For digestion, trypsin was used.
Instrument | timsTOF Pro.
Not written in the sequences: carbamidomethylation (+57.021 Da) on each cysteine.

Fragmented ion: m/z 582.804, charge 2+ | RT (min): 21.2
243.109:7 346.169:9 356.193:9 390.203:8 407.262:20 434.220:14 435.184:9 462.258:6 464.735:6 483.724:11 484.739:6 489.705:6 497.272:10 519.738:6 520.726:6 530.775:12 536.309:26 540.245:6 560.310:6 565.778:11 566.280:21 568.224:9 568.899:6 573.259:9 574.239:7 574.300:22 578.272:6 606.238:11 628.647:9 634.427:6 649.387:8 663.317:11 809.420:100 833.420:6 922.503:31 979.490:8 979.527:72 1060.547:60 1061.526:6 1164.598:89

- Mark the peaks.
  809.420 is y6; 979.527 is y8; 922.503 is y7; 536.309 is y4; 574.300 is prec-NH3 2+; 407.262 is y3; 356.193 is b4; 390.203 is internal LEF; 649.387 is y5; 243.109 is b3

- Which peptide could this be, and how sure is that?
  NAGLCLEFLK, firm

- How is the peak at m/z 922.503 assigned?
  m/z 922.503 corresponds to y7, i.e. the last 7 residues (LCLEFLK), charge 1+.

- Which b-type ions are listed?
  b3 and b4.

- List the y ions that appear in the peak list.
  y3, y4, y5, y6, y7 and y8.